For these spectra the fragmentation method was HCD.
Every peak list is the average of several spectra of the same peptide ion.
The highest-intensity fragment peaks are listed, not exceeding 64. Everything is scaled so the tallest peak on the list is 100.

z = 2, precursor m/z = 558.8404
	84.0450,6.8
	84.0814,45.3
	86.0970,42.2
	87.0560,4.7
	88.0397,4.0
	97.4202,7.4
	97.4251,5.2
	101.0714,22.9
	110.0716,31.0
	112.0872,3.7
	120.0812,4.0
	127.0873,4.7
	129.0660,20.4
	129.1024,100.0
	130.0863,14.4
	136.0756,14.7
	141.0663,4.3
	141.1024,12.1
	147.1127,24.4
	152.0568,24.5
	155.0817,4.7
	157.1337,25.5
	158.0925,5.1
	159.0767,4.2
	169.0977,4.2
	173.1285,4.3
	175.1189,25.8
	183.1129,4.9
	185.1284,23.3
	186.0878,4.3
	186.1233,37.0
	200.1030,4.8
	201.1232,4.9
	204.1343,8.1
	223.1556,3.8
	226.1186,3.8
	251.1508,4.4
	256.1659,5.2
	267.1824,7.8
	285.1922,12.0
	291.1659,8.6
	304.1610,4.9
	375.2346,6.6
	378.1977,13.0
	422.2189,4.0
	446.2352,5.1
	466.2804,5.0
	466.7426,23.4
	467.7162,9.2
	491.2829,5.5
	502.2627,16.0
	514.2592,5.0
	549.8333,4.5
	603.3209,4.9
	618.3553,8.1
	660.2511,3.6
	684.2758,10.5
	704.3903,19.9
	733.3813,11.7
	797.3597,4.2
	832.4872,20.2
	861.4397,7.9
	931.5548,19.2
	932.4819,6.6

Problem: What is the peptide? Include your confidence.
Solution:
1) GKVKNVLSSGK (prob. 99%)

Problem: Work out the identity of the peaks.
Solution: 147.1127 y1 | 204.1343 y2 | 291.1659 y3 | 378.1977 y4 | 491.2829 y5 | 704.3903 y7 | 832.4872 y8 | 931.5548 y9 | 466.2804 y9++ | 186.1233 b2 | 285.1922 b3 | 129.1024 y1-H2O | 130.0863 y1-NH3 | 169.0977 b2-NH3 | 267.1824 b3-H2O | 549.8333 p-H2O++ | 84.0814 K-NH3 immonium | 86.0970 L/I immonium | 87.0560 N immonium

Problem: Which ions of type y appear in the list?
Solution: y1, y2, y3, y4, y5, y7, y8 and y9.

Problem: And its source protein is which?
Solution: Large ribosomal subunit protein uL24 (rplX, P60624), residues 23 to 33.

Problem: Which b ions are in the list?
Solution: b2 and b3.